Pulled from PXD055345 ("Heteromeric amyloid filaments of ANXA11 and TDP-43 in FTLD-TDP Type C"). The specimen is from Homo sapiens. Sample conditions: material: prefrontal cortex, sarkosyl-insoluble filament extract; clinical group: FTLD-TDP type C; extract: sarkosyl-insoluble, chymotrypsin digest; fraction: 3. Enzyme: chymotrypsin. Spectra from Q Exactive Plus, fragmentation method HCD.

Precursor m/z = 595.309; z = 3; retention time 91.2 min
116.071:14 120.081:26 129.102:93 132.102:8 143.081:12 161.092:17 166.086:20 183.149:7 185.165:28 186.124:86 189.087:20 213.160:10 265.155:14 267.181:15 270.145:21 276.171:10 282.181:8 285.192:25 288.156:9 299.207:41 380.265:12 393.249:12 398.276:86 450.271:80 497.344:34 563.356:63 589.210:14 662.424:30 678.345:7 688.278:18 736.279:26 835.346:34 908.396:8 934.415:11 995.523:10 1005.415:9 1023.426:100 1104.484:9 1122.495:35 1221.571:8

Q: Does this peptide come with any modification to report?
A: Negative.

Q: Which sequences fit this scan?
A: STVFKDDDDVVIGKVF
Confidence in the match: high
Competing matches: none in contention

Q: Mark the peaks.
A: [(1023.426, "b9"), (186.124, "int(GK)"), (398.276, "int(VIGK)"), (450.271, "y4"), (563.356, "y5"), (299.207, "int(IGK)"), (1122.495, "b10"), (662.424, "y6"), (185.165, "int(VI-28)"), (120.081, "Imm-F"), (285.192, "int(GKV)"), (270.145, "b3-18"), (189.087, "b2"), (166.086, "y1"), (161.092, "a2"), (265.155, "y2"), (393.249, "y3"), (213.160, "int(VI)"), (276.171, "int(FK)"), (1104.484, "b10-18"), (1005.415, "b9-18"), (288.156, "b3"), (1221.571, "b11"), (908.396, "b8"), (282.181, "y5^2+"), (678.345, "b6")]